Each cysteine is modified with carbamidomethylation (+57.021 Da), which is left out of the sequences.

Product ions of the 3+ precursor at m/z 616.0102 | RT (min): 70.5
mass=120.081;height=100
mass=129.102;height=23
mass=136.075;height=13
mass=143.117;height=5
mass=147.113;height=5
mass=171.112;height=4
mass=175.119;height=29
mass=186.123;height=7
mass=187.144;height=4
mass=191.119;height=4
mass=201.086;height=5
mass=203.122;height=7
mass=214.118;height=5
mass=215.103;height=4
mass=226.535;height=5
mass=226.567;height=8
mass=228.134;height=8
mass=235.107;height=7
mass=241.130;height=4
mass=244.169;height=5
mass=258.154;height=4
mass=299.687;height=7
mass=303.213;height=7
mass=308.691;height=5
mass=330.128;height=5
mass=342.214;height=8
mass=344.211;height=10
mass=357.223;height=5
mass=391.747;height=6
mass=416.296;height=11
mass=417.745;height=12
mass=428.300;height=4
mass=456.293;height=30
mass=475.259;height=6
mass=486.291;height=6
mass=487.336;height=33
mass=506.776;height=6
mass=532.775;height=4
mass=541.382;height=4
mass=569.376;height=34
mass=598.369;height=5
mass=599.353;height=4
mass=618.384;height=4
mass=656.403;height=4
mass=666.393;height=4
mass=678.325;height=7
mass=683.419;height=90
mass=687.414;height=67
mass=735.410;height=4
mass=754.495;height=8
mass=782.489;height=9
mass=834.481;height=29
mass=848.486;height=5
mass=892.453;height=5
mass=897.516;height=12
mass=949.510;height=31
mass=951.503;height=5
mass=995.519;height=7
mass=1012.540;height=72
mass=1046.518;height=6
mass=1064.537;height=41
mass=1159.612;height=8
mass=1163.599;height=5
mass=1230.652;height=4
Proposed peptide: TRVVLNVDDFAEALKR, confident
Mods: none
Calculated monoisotopic mass: 1845.0108 Da
Error: -1.1 ppm
Source protein: Beta sliding clamp (Ferpe_1608, H9UDS4)
Order taken from the database: T1-R2
Peak assignments:
ion	m/z
y1 +R	175.119
y2 +K	303.213
y3 +L	416.296
y4 +A	487.336
y4++	244.169
y5++ +E	308.691
y6 +A	687.414
y6++	344.211
y7 +F	834.481
y7++	417.745
y8 +D	949.510
y8++	475.259
y9 +D	1064.537
y9++	532.775
y10 +V	1163.599
b2 +TR	258.154
b3 +V	357.223
b4 +V	456.293
b5 +L	569.376
b6 +N	683.419
b6++	342.214
b7 +V	782.489
b7++	391.747
b8 +D	897.516
b9 +D	1012.540
b9++	506.776
b10 +F	1159.612
b11 +A	1230.652
y5-H2O	598.369
y5-NH3	599.353
y5-H2O++	299.687
y9-H2O	1046.518
b2-NH3	241.130
b6-NH3	666.393
b9-NH3	995.519
a4	428.300
a5	541.382
a7	754.495
int. NV-CO	186.123
int. AE	201.086
int. NV	214.118
int. VD	215.103
int. LN	228.134
int. VDD	330.128
imm. F	120.081

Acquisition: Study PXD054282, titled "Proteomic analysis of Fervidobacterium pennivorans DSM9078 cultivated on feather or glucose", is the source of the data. Source organism: Fervidobacterium pennivorans DSM 9078. The sample: strain: DSM 9078; genome: CP003260. Protease for the digest: trypsin. Run on Orbitrap Exploris 480.